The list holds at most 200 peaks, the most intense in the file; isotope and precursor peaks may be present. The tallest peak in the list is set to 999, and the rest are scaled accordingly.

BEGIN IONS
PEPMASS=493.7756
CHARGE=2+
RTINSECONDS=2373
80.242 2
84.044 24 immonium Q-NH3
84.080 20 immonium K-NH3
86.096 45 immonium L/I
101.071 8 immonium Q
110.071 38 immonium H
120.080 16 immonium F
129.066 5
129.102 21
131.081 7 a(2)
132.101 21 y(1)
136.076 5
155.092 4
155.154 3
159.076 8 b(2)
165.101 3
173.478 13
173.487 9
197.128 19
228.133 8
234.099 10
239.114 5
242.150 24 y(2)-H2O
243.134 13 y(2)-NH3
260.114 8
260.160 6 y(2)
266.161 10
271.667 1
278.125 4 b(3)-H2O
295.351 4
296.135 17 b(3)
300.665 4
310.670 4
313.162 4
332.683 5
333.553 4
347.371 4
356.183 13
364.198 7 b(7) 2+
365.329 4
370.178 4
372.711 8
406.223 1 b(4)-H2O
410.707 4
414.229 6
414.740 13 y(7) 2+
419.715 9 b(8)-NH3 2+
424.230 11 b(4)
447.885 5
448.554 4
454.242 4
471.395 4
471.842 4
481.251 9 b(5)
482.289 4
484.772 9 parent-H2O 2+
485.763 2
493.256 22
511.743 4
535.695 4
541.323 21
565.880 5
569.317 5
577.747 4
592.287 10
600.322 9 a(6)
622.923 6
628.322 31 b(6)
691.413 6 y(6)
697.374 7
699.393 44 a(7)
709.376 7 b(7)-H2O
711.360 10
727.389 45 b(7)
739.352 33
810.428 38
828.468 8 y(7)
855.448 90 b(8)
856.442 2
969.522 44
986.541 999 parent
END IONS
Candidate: GTHKGFVQI
How sure: 99%
PTMs: none; Calculated mass: 985.5345 Da; Mass error: +2.2 ppm; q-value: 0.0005; Species: Homo sapiens; Residues whose order the peaks leave open: G1-T2

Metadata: The sample was prepared from Homo sapiens. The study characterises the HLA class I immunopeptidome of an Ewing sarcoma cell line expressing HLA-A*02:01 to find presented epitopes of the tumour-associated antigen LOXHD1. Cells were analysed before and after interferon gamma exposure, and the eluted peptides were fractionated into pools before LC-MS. Undigested sample; no protease applied. Instrument of acquisition: Orbitrap Fusion.